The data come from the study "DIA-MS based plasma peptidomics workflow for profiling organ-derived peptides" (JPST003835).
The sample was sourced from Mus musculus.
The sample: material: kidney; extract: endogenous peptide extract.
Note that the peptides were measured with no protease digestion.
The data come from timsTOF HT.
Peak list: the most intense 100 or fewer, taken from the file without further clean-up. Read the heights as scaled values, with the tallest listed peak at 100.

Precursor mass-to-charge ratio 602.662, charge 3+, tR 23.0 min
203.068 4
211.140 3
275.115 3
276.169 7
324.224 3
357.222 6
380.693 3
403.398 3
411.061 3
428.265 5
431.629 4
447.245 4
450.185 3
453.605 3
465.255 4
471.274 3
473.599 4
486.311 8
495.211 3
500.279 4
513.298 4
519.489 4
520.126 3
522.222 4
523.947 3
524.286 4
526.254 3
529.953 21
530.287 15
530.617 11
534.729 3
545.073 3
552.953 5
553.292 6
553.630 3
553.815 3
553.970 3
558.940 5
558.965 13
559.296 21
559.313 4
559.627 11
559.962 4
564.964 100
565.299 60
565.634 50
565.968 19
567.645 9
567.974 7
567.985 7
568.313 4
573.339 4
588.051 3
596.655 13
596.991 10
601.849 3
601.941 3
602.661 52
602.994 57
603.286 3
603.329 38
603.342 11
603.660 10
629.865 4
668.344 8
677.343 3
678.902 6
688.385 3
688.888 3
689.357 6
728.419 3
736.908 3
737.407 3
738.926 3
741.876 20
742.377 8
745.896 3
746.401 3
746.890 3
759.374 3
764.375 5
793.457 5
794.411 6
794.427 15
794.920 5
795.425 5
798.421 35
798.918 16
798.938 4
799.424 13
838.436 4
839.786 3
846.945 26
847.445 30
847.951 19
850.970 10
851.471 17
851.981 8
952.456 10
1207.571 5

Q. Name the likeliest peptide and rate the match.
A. LPLFKPSASTSKVTAGDS, confident

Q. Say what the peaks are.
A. 203.068 = y2-H2O+, 324.224 = b3+, 450.185 = y5+, 471.274 = b9++, 486.311 = internal-PLFK, 564.964 = y17+++, 565.299 = y17+++ iso1, 565.634 = y17+++ iso2, 565.968 = y17+++ iso3, 596.655 = p-H2O+++, 596.991 = p-H2O+++ iso1, 602.661 = p+++, 602.994 = p+++ iso1, 603.329 = p+++ iso2, 603.660 = p+++ iso3, 668.344 = y14++, 677.343 = y7+, 678.902 = b13++, 741.876 = y15++, 742.377 = y15++ iso1, 764.375 = y8+, 793.457 = b16++, 798.421 = y16++, 798.918 = y16++ iso1, 799.424 = y16++ iso2, 838.436 = y17-NH3++, 846.945 = y17++, 847.445 = y17++ iso1, 847.951 = y17++ iso2, 850.970 = b17++, 851.471 = b17++ iso1, 952.456 = y10+, 1207.571 = y13+